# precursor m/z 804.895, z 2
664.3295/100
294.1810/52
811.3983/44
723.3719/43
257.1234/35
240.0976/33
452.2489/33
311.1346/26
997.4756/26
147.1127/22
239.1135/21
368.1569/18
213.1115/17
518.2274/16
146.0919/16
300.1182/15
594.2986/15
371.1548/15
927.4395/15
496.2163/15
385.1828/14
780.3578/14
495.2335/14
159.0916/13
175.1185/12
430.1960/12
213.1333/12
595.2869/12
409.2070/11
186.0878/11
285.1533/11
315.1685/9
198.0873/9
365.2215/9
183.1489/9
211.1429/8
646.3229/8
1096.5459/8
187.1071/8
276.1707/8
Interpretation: QQAGQVWFPDSAFK
Reliability: high
Modified residues: none; Chemical formula: C75H105N19O21; Monoisotopic mass: 1607.7732 Da; Explained intensity: 77%; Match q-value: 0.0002; From protein: Acetyl-CoA carboxylase 1 (ACACA, Q13085); Position in protein: 2012-2025; Organism: Homo sapiens; Measured neutral mass: 1607.775 Da; Specificity: one end was not made by the enzyme
Peaks accounted for: 147.1127 is y1, 294.1810 is y2, 365.2215 is y3, 452.2489 is y4, 664.3295 is y6, 811.3983 is y7, 997.4756 is y8, 1096.5459 is y9, 257.1234 is b2, 385.1828 is b4, 276.1707 is y2-H2O, 646.3229 is y6-H2O, 239.1135 is b2-H2O, 240.0976 is b2-NH3, 311.1346 is b3-NH3, 368.1569 is b4-NH3, 495.2335 is b5-H2O, 496.2163 is b5-NH3, 594.2986 is b6-H2O, 595.2869 is b6-NH3, 927.4395 is b8-H2O, 186.0878 is GQ internal, 285.1533 is GQV internal, 300.1182 is PDS internal, 371.1548 is PDSA internal, 518.2274 is PDSAF internal, 159.0916 is imm(W)

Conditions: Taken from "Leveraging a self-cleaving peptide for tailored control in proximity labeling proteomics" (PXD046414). In terms of species, the sample is from Homo sapiens. The sample: material: cells; extract: streptavidin pull-down of biotinylated proteins. Enzyme used for proteolysis: trypsin. Acquisition instrument: Q Exactive HF. Where isotope peaks gave a fragment's charge, it was converted to its singly charged m/z.